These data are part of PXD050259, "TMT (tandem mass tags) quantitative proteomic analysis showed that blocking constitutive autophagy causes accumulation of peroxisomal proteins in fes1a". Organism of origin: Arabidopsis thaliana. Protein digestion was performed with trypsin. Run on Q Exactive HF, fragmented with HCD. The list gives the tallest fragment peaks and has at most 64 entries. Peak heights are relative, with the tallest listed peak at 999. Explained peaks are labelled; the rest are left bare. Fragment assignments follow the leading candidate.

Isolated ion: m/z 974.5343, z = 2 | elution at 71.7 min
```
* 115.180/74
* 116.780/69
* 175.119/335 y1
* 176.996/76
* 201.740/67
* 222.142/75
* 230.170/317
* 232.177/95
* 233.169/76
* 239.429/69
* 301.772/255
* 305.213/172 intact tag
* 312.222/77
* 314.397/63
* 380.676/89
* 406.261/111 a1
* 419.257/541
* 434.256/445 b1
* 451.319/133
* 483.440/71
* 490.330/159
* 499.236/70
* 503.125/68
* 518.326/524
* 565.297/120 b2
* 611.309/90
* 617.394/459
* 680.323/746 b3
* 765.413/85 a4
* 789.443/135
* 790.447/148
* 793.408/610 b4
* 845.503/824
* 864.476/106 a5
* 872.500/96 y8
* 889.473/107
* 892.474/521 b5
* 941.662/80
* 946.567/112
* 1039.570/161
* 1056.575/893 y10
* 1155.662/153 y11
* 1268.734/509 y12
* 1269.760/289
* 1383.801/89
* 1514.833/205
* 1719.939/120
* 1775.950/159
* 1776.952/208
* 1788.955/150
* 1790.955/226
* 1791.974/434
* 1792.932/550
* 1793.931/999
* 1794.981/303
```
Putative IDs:
  [+304.2071]-EMDLVPSGQQLSLAR (0.85)
Elemental formula: C77[13C]7H143N21[15N]2O27S; Mass error: +6.2 ppm; Matched intensity: 36%; Bond coverage: 7 of 14; Neutral mass: 1947.054 Da; Stretches of unproven order: P6-S7, G8-A14